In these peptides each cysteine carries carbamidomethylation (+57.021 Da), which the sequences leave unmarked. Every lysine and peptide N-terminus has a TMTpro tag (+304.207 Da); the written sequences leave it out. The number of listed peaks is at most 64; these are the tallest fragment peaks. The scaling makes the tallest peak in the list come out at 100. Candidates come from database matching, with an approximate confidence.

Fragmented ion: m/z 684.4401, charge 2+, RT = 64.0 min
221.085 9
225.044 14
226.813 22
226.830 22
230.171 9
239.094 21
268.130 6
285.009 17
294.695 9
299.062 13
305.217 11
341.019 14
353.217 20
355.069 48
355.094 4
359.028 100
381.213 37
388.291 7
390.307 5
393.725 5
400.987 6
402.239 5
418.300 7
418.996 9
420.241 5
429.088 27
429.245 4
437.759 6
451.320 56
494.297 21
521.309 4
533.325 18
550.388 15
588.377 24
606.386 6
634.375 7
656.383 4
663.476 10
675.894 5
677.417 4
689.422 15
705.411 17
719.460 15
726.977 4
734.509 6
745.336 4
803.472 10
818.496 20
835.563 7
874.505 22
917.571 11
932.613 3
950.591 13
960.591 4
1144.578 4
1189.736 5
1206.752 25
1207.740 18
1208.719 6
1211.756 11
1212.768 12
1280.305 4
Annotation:
451.320 y1 +K
550.388 y2 +V
663.476 y3 +I
734.509 y4 +A
835.563 y5 +T
950.591 y6 +N(deam)
418.300 b1 +I
533.325 b2 +N(deam)
634.375 b3 +T
705.411 b4 +A
818.496 b5 +I
917.571 b6 +V
390.307 a1
606.386 a3
677.417 a4
305.217 tag ion
Shortlist:
* IN(deam)TAIVK [99%]
PTMs: deamidation on N2
Elemental formula: C50[13C]14H112N10[15N]4O17
Theoretical neutral mass: 1366.8681 Da
Matched intensity: 24%
Cleavages seen: 6 of 6
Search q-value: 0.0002
From protein: Large ribosomal subunit protein uL29 (rpmC, Q6MJ22)
Residues: 53-59

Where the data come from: enzyme=trypsin. The experiment used Orbitrap Fusion Lumos as its mass spectrometer.